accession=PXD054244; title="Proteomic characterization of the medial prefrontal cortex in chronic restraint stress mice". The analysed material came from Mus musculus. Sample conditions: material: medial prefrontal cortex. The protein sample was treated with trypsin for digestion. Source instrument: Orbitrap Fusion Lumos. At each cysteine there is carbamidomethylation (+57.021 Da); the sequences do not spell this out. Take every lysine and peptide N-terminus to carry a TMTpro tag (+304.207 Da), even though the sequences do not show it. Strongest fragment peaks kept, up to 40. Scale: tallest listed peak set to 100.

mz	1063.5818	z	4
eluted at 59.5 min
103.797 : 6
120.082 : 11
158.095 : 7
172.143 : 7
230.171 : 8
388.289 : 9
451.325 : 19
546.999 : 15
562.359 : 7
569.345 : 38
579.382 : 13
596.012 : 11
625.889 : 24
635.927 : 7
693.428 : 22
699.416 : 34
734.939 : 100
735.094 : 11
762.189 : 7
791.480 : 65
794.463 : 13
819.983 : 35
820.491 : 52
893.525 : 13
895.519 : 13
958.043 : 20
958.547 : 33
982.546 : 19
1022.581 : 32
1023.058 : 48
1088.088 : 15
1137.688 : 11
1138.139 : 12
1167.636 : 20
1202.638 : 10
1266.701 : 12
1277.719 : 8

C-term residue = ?
K, that is, lysine.

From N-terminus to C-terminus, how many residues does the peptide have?
Peptide length = 31 residues.

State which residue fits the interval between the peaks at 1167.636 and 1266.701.
Here the gap is 99.065, a match for valine (V) with its residue mass of 99.068.

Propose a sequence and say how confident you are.
SKPTDIFAIGFEEMVELNAGNIVNASTTNQK (0.99)

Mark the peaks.
451.325: y1; 579.382: y2; 693.428: y3; 794.463: y4; 895.519: y5; 982.546: y6; 1167.636: y8; 1266.701: y9; 1137.688: b5; 569.345: b5^2; 625.889: b6^2; 699.416: b7^2; 734.939: b8^2; 791.480: b9^2; 819.983: b10^2; 893.525: b11^2; 958.043: b12^2; 1022.581: b13^2; 1088.088: b14^2; 562.359: y2-NH3; 120.082: immonium F; 820.491: b10^2 M+1; 958.547: b12^2 M+1

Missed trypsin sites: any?
None.

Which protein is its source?
Synaptojanin-1 (Synj1, Q8CHC4), residues 579 to 609.

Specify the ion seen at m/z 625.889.
m/z 625.889 is assigned as b6^2, that is, the first 6 residues (SKPTDI), charge 2+.

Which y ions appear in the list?
y1, y2, y3, y4, y5, y6, y8 and y9.